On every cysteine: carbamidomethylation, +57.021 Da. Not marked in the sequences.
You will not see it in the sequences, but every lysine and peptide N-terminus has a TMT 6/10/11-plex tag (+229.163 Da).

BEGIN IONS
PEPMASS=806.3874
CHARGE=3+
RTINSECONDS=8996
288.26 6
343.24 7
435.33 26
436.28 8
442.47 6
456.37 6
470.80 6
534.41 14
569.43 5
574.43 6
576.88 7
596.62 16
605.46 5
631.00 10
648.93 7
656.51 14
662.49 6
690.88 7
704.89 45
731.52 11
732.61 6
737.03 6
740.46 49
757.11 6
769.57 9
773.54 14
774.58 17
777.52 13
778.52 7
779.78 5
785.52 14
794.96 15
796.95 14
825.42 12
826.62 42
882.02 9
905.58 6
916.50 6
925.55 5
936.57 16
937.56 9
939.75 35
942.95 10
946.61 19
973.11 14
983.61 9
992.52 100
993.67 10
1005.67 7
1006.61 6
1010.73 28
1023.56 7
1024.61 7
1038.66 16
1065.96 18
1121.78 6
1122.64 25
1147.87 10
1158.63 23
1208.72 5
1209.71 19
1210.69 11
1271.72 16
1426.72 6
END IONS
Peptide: EGEEVYSWSESQDQVFLR
Probability: 0.99
Mods: only the fixed ones
Chemical formula: C104[13C]4H158N25[15N]O37
Calculated monoisotopic mass: 2416.1386 Da
Mass error: +0.7 ppm
Matched intensity: 35%
Cleavages seen: 12 of 17
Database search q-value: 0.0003
Protein: Integrator complex subunit 1 (INTS1, Q8N201)
Location: 1136-1153
Observed mass: 2416.140 Da
Fragment assignments:
mz,ion
288.26,y(2)
435.33,y(3)
534.41,y(4)
662.49,y(5)
777.52,y(6)
905.58,y(7)
992.52,y(8)
1121.78,y(9)
1208.72,y(10)
773.54,b(5)
936.57,b(6)
1023.56,b(7)
1209.71,b(8)
648.93,b(9)^2
757.11,b(11)^2
1065.96,b(16)^2
436.28,y(3) 13C
778.52,y(6) 13C
937.56,b(6) 13C
993.67,y(8) 13C
1210.69,b(8) 13C

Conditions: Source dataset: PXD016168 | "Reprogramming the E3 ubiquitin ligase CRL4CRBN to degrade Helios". The sample analysed here came from Homo sapiens. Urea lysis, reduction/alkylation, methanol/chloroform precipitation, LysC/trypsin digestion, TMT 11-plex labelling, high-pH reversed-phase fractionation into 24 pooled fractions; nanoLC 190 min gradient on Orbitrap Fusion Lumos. Sample conditions: run type: fraction series; strain: Jurkat; material: cells; health: T-cell acute lymphoblastic leukemia cell line; time: 4 hours; tmt channels: vehicle (DMSO) x3, ALV1 1 µM, ALV2 1 µM; fraction: 18. Digestion protease: trypsin. Data were collected with CID fragmentation on Orbitrap Fusion Lumos. Fragment masses are of low resolution, good to about 0.5 m/z.